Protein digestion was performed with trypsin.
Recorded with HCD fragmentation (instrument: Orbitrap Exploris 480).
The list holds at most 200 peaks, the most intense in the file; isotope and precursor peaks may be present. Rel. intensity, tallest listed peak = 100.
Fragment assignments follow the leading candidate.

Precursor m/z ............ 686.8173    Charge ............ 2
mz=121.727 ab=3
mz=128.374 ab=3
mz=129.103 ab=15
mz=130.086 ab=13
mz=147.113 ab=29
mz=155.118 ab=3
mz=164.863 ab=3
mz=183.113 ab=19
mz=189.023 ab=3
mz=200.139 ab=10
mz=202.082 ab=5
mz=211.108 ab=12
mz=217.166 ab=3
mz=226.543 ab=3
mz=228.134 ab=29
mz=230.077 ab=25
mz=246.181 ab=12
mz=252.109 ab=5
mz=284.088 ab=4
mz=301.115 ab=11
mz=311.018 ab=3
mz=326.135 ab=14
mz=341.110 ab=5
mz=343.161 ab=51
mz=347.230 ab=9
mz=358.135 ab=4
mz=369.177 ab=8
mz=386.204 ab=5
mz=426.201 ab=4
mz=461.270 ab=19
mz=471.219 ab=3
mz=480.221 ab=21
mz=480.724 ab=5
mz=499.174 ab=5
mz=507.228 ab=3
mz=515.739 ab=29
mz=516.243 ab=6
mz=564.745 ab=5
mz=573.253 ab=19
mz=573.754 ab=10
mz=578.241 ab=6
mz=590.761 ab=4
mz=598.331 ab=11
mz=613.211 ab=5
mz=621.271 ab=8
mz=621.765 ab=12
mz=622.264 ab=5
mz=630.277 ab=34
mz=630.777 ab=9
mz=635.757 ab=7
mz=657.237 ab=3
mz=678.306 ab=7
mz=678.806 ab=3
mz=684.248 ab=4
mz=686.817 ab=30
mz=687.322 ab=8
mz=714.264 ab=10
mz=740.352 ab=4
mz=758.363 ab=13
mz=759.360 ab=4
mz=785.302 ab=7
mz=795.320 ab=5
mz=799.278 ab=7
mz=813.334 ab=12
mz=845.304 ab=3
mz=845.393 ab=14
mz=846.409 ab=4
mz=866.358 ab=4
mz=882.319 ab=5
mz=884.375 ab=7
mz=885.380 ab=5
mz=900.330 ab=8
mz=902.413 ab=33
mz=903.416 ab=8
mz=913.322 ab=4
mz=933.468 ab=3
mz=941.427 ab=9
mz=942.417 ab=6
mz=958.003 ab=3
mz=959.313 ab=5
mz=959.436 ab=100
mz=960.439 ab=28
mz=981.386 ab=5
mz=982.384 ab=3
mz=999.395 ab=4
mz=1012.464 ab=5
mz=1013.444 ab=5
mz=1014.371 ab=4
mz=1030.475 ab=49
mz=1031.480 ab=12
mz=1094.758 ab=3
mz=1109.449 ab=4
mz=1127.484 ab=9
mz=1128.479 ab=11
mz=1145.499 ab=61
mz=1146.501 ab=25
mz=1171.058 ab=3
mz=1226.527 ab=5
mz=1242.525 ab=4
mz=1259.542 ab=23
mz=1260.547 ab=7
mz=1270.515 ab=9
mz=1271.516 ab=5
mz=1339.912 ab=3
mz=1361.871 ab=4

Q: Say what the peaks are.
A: 147.113 -> y(1) | 246.181 -> y(2) | 347.230 -> y(3) | 461.270 -> y(4) | 598.331 -> y(5) | 758.363 -> y(6) | 845.393 -> y(7) | 902.413 -> y(8) | 959.436 -> y(9) | 480.221 -> y(9)++ | 1030.475 -> y(10) | 515.739 -> y(10)++ | 1145.499 -> y(11) | 573.253 -> y(11)++ | 1259.542 -> y(12) | 630.277 -> y(12)++ | 228.134 -> b(2) | 343.161 -> b(3) | 471.219 -> b(5) | 1226.527 -> b(12) | 129.103 -> y(1)-H2O | 130.086 -> y(1)-NH3 | 740.352 -> y(6)-H2O | 941.427 -> y(9)-H2O | 942.417 -> y(9)-NH3 | 1012.464 -> y(10)-H2O | 1013.444 -> y(10)-NH3 | 507.228 -> y(10)-NH3++ | 1127.484 -> y(11)-H2O | 1128.479 -> y(11)-NH3 | 564.745 -> y(11)-NH3++ | 1242.525 -> y(12)-NH3 | 621.271 -> y(12)-H2O++ | 621.765 -> y(12)-NH3++ | 211.108 -> b(2)-NH3 | 326.135 -> b(3)-NH3 | 1109.449 -> b(11)-H2O | 200.139 -> a(2) | 678.306 -> parent-NH3++ | 686.817 -> parent++ | 202.082 -> int(GGS) | 230.077 -> int(ND) | 252.109 -> int(HN) | 301.115 -> int(NDA) | 358.135 -> int(NDAG) | 499.174 -> int(SC(cam)HN) | 480.724 -> y(9)++ isotope | 516.243 -> y(10)++ isotope | 573.754 -> y(11)++ isotope | 622.264 -> y(12)-NH3++ isotope | 630.777 -> y(12)++ isotope | 678.806 -> parent-NH3++ isotope | 687.322 -> parent++ isotope | 759.360 -> y(6) isotope | 903.416 -> y(8) isotope | 960.439 -> y(9) isotope | 1031.480 -> y(10) isotope | 1146.501 -> y(11) isotope | 1260.547 -> y(12) isotope

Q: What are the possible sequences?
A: {"INDAGGSC(cam)HNTVK": "99%"}